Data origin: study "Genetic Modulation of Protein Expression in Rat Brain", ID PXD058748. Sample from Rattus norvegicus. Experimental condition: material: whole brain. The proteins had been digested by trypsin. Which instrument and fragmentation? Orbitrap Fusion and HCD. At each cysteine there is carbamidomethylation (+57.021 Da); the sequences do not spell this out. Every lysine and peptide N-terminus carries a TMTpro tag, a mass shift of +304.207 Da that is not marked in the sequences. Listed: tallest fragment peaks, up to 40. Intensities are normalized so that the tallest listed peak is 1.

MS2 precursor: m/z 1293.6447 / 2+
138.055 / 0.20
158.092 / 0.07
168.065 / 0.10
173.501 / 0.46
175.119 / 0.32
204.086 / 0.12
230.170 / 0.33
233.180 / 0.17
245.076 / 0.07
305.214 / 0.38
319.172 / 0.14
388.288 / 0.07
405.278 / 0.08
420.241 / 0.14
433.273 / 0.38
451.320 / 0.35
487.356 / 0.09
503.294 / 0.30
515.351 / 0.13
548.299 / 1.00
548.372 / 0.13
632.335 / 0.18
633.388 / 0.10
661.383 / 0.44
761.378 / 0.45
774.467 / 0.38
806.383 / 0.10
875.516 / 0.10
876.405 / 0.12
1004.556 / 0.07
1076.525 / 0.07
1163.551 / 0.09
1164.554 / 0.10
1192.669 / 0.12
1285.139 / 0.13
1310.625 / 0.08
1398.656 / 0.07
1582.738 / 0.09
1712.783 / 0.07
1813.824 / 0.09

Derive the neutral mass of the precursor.
The m/z less the proton mass (1.00728), all multiplied by 2, is 2585.275 Da.

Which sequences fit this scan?
QDLLTEGQSFSSLDEEALGSR
Reliability: secure

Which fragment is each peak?
y1-NH3 (158.092), y1 (175.119), int. DE (245.076), intact tag (305.214), y3 (319.172), a1 (405.278), b1 (433.273), y5 (503.294), b2 (548.299), y6 (632.335), a3 (633.388), b3 (661.383), y7 (761.378), b4 (774.467), b5 (875.516), y8 (876.405), b6 (1004.556), y10 (1076.525), y11 (1163.551), y11+i (1164.554), precursor-NH3²⁺ (1285.139), y12 (1310.625), y15 (1582.738)